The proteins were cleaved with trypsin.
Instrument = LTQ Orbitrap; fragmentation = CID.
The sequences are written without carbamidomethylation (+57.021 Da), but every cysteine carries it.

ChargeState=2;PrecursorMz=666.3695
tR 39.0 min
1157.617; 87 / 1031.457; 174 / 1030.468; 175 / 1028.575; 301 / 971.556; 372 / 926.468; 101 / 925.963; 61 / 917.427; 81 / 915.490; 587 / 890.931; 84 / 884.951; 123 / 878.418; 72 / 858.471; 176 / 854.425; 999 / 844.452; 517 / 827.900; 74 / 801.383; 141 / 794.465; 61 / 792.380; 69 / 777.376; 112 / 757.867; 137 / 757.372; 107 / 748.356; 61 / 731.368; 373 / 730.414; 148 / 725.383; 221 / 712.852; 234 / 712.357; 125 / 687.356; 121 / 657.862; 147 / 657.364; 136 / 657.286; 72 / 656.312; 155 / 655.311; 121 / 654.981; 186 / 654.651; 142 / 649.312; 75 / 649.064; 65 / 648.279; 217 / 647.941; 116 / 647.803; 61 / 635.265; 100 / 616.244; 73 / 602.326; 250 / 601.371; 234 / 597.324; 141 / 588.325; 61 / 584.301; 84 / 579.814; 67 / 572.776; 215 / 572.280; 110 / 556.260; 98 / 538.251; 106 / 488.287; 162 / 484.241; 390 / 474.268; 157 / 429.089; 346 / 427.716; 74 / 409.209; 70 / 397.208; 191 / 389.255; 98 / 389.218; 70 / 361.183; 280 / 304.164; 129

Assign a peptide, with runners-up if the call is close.
VGFIALEQIGER
Probability correct: 99%

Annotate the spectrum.
304.164 → b3
361.183 → y3
389.218 → internal-GFIA
474.268 → y4
488.287 → b5
579.814 → y10-NH3 2+
588.325 → y10 2+
601.371 → b6
602.326 → y5
657.364 → p-H2O 2+
657.862 → p-NH3 2+
730.414 → b7
731.368 → y6
844.452 → y7
858.471 → b8
915.490 → y8
971.556 → b9
1028.575 → b10
1157.617 → b11

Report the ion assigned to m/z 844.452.
Peak m/z 844.452 -> y7: the last 7 residues (LEQIGER), charge 1+.

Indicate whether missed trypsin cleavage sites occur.
Count: 0.

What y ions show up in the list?
y3, y4, y5, y6, y7, y8 and y10.